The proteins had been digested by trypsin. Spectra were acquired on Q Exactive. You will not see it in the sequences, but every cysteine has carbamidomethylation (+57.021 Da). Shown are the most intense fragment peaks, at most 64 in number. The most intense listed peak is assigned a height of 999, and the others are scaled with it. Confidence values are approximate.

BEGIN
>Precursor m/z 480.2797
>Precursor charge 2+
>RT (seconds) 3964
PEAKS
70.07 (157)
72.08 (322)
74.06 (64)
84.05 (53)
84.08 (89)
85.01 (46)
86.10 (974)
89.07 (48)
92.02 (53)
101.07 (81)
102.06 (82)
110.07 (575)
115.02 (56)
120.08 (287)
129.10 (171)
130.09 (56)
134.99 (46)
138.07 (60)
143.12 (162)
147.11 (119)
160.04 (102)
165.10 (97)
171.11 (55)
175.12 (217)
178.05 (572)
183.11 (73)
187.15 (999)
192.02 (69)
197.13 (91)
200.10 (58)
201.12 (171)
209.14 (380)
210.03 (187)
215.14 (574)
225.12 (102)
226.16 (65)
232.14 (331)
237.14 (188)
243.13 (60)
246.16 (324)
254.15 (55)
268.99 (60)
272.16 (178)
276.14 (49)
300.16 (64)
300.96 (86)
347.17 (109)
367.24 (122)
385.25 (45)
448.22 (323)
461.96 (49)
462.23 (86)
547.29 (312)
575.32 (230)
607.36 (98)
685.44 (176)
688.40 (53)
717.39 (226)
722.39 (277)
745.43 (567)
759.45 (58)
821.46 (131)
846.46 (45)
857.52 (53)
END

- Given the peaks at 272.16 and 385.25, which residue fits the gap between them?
  For a gap of 113.09, the match is leucine or isoleucine (L/I), with residue mass 113.08.

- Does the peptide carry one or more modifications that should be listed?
  Nope.

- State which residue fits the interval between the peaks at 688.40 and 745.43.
  Subtraction gives 57.03, which matches the residue mass of glycine (G) (57.02).

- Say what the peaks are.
  175.12 y1+ +R, 246.16 y2+ +A, 462.23 y4+ +TD, 575.32 y5+ +I, 688.40 y6+ +I, 745.43 y7+ +G, 215.14 b2+ +TL, 272.16 b3+ +G, 385.25 b4+ +I, 197.13 b2-H2O+, 254.15 b3-H2O+, 367.24 b4-H2O+, 74.06 a1+, 187.15 a2+, 86.10 immonium L/I

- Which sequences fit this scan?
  {"TLGIITDAR": "secure"}

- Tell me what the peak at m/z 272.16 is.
  The peak at m/z 272.16 is the ion b3+, which here means the first 3 residues (TLG), charge 1+.

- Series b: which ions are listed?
  b2, b3 and b4.